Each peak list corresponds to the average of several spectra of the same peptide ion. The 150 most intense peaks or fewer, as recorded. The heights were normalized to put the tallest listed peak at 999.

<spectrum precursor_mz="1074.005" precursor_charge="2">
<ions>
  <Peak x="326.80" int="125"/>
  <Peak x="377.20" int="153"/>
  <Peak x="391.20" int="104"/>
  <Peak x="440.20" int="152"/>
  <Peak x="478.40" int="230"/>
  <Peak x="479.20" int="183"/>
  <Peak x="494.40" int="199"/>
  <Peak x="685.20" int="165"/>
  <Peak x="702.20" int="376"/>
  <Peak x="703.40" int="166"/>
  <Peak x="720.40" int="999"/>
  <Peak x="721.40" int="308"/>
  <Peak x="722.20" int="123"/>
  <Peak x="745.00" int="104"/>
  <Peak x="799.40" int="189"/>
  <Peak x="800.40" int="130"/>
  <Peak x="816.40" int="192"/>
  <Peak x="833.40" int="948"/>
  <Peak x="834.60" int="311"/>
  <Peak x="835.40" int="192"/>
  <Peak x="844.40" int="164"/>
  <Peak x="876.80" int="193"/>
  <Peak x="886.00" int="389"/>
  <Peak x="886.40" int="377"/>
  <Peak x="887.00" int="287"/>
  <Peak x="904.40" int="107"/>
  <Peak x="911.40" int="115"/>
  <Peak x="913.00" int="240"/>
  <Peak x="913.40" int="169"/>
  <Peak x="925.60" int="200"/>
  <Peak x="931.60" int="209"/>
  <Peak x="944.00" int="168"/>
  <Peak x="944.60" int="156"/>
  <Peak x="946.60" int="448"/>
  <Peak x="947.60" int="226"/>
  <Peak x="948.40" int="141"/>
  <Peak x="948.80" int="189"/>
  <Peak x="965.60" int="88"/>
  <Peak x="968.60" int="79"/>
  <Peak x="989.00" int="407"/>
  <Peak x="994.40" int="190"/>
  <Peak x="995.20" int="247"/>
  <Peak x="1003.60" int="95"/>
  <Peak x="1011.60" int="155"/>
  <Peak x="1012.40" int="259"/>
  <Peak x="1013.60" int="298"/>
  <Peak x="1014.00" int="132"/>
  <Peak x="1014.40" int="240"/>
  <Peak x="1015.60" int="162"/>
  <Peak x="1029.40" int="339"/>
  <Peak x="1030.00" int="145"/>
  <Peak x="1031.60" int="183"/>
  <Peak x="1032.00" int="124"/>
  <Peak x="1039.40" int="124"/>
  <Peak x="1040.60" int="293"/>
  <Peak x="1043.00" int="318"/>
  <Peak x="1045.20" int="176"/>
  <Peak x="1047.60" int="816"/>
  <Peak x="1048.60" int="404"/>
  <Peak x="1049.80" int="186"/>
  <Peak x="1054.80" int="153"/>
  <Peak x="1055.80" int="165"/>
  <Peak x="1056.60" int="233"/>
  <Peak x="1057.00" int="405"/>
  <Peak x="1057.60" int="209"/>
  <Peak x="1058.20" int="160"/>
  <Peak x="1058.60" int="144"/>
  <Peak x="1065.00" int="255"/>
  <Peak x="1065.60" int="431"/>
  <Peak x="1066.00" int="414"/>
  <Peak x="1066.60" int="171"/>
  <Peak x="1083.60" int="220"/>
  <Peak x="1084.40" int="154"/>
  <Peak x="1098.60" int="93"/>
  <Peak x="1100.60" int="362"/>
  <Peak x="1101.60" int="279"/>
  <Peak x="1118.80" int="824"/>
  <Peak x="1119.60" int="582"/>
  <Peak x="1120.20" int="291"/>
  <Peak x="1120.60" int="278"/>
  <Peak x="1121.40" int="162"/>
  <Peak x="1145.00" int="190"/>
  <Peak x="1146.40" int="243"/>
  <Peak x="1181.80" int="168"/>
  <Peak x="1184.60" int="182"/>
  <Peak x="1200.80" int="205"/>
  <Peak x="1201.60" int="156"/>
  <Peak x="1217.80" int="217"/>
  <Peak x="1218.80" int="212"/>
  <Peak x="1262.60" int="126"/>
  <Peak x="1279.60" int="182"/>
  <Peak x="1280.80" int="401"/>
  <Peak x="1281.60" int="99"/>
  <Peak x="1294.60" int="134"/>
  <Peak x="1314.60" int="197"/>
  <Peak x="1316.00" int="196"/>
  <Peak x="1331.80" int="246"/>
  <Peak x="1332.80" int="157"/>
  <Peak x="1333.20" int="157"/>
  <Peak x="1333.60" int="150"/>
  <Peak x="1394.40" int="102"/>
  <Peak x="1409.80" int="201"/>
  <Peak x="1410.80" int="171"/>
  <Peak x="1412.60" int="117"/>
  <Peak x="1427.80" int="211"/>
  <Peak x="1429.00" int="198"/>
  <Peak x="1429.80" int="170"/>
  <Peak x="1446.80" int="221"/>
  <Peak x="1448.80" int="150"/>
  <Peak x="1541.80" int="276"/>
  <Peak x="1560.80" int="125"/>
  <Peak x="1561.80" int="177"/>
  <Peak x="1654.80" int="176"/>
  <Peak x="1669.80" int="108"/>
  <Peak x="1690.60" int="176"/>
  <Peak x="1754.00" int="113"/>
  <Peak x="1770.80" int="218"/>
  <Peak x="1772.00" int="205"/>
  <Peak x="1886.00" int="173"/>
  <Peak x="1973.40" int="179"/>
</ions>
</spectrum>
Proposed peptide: NM[Oxidation]DPLNDNVATLLNQSTDR - secure, 99%
Mods: oxidation on M2
Molecular formula: C86H143N27O35S
Matched intensity: 42%
Order not fixed by the main ion series: N1-M2, P4-L5, T17-R19
Peaks accounted for:
- b3, 377.20
- y3, 391.20
- y4, 478.40
- y6, 720.40
- y6 13C, 721.40
- b7-NH3, 799.40
- b7, 816.40
- y7, 833.40
- y7 13C, 834.60
- y16^2, 886.00
- b8-NH3, 913.40
- y8, 946.60
- y8 13C, 947.60
- b9-NH3, 1012.40
- b9, 1029.40
- y9, 1047.60
- y9 13C, 1048.60
- precursor-H2O^2, 1065.00
- b10-NH3, 1083.60
- b10-NH3 13C, 1084.40
- b10, 1100.60
- b10 13C, 1101.60
- y10, 1118.80
- b11-NH3, 1184.60
- y11, 1217.80
- b12, 1314.60
- y12, 1331.80
- y12 13C, 1332.80
- b13-H2O, 1409.80
- b13-H2O 13C, 1410.80
- b13, 1427.80
- b13 13C, 1429.00
- y13, 1446.80
- b14, 1541.80
- y14, 1560.80
- b15, 1669.80
- y16, 1770.80
- y16 13C, 1772.00
- y17, 1886.00

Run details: Material from Danio rerio was analysed. Fragmentation | CID. The fragment scans are low resolution (about ±0.5 m/z).